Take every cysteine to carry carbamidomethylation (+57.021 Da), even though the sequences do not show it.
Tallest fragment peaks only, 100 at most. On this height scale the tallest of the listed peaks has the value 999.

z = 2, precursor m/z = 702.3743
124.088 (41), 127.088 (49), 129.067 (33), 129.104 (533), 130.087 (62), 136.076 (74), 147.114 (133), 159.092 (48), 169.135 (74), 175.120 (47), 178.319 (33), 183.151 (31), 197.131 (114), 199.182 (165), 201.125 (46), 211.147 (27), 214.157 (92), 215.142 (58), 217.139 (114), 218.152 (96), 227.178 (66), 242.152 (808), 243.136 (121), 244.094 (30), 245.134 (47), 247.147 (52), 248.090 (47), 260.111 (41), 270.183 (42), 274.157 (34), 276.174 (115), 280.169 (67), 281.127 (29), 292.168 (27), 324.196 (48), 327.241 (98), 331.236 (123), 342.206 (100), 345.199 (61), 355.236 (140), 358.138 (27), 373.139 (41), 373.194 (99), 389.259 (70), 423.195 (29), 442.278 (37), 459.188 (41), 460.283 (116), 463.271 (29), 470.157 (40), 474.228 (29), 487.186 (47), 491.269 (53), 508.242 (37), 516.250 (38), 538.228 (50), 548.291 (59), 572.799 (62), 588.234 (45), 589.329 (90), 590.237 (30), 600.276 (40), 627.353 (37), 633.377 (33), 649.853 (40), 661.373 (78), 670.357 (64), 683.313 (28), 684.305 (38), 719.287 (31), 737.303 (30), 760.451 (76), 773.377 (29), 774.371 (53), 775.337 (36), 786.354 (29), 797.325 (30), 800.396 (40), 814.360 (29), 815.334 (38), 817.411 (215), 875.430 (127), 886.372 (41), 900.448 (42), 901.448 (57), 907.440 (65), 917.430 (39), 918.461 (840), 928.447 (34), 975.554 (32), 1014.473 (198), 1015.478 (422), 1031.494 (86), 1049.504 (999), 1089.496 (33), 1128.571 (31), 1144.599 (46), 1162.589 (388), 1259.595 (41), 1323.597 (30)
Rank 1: GAIIMTNNEELAK (good, 90%)
Modifications: none
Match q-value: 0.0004
Precursor neutral mass: 1402.734 Da
Stretches of unproven order: G1-A2
Explained peaks:
b2: 129.067
y1-H2O: 129.104
y1-NH3: 130.087
y1: 147.114
int II-CO: 199.182
y2-NH3: 201.125
a3: 214.157
int EL-CO: 215.142
int IM-CO: 217.139
y2: 218.152
int II: 227.178
b3: 242.152
int EL: 243.136
int NE: 244.094
int IM: 245.134
a4: 327.241
y3: 331.236
b4: 355.236
int NNE: 358.138
int NEE: 373.139
int TNNE: 459.188
y4: 460.283
int NNEE: 487.186
y9-H2O++: 516.250
y5: 589.329
y7: 817.411
y8-H2O: 900.448
y8: 918.461
y9-H2O: 1031.494
y9: 1049.504
y10: 1162.589

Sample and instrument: Cleaved with trypsin. Fragmentation: HCD; instrument: Orbitrap Fusion Lumos.